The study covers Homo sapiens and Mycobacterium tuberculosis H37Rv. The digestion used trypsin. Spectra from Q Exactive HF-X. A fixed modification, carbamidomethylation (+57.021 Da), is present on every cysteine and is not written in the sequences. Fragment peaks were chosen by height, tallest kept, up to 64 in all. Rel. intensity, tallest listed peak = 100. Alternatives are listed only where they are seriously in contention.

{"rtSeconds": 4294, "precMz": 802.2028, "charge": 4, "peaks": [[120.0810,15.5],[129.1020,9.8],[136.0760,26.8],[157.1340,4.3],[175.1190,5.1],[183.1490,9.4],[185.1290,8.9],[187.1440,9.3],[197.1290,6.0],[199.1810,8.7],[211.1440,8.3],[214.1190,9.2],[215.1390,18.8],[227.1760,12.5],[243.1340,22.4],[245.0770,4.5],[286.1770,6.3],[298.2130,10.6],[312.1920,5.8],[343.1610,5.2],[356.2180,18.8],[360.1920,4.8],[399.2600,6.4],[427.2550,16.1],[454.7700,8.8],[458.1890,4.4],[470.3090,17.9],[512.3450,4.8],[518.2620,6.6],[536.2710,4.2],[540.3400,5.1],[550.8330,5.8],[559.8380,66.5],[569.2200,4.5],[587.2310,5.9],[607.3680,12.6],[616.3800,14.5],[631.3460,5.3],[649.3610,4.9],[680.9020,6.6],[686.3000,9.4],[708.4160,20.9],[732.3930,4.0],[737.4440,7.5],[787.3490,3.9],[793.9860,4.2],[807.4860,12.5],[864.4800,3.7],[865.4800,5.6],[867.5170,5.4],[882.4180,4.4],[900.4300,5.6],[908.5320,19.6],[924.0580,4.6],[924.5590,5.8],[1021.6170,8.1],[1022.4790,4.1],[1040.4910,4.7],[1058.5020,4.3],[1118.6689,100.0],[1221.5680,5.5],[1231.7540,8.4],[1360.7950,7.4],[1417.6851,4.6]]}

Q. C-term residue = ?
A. Arginine (R).

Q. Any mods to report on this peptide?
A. No modifications to list.

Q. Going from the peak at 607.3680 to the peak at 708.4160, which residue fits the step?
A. The match is threonine (T): gap 101.0480, residue mass 101.0477.

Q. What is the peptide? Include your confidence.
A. GGVEDEVTLSAYITIALLEIPLTVTHPVVR
Confidence: very strong, 99%

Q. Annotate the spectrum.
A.
ion	m/z
y_1	175.1190
y_4	470.3090
y_5	607.3680
y_6	708.4160
y_7	807.4860
y_8	908.5320
y_8++	454.7700
y_9	1021.6170
y_10	1118.6689
y_10++	559.8380
y_11	1231.7540
y_11++	616.3800
y_12	1360.7950
y_12++	680.9020
y_13++	737.4440
y_14++	793.9860
b_3	214.1190
b_4	343.1610
b_5	458.1890
b_6	587.2310
b_7	686.3000
b_8	787.3490
b_9	900.4300
b_11	1058.5020
b_12	1221.5680
y_10-H2O++	550.8330
b_6-H2O	569.2200
b_9-H2O	882.4180
b_11-H2O	1040.4910
b_14-H2O	1417.6851
IA-CO internal	157.1340
IP-CO internal	183.1490
IA internal	185.1290
TL-CO internal	187.1440
PV internal	197.1290
LL-CO internal	199.1810
IP internal	211.1440
TL internal	215.1390
LL internal	227.1760
LE internal	243.1340
ED internal	245.0770
TIA internal	286.1770
IAL internal	298.2130
PLT internal	312.1920
LLE internal	356.2180
ITIA internal	399.2600
ALLE internal	427.2550
Imm-Y	136.0760

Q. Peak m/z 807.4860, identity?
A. The ion observed at m/z 807.4860 is y_7. It represents the last 7 residues (VTHPVVR), charge 1+.

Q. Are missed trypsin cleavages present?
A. There are none.

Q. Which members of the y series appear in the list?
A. y1, y4, y5, y6, y7, y8, y9, y10, y11, y12, y13 and y14.